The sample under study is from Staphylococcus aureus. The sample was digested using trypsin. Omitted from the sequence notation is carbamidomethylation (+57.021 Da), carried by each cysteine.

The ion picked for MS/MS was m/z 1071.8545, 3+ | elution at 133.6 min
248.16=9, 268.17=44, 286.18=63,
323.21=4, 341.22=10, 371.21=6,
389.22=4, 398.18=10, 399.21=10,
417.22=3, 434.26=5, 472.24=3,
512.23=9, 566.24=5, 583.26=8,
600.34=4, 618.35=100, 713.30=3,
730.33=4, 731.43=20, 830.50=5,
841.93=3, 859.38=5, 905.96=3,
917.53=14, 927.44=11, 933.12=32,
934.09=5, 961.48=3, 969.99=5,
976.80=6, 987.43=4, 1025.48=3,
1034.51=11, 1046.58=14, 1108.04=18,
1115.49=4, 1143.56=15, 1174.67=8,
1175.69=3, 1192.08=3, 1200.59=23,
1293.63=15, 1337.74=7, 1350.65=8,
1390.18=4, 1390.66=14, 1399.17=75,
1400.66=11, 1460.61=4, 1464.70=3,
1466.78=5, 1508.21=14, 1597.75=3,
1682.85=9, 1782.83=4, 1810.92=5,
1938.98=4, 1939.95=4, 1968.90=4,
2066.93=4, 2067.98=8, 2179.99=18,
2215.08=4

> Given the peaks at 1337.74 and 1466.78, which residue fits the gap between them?
A residue mass of 129.04, that of glutamate (E), matches the observed gap of 129.04.

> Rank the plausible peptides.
{"VVSMPNWNAFEQQSEEYKESVIPSSVTK": 0.99}

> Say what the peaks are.
248.16 y2
268.17 b3-H2O
286.18 b3
389.22 a4
398.18 int(PNW)
399.21 b4-H2O
417.22 b4
434.26 y4
472.24 int(PSSVT)
512.23 int(PNWN)
583.26 int(PNWNA)
600.34 y6-H2O
618.35 y6
730.33 int(PNWNAF)
731.43 y7
830.50 y8
841.93 y15(2+)
905.96 y16(2+)
917.53 y9
961.48 y17-NH3(2+)
969.99 y17(2+)
976.80 y25(3+)
1034.51 y18(2+)
1046.58 y10
1108.04 y19(2+)
1143.56 y20(2+)
1174.67 y11
1192.08 y21-NH3(2+)
1200.59 y21(2+)
1293.63 y22(2+)
1337.74 y12
1350.65 y23(2+)
1390.18 y24-H2O(2+)
1390.66 b24(2+)
1399.17 y24(2+)
1464.70 y25(2+)
1466.78 y13
1508.21 y26(2+)
1682.85 y15
1810.92 y16
1938.98 y17
2215.08 y19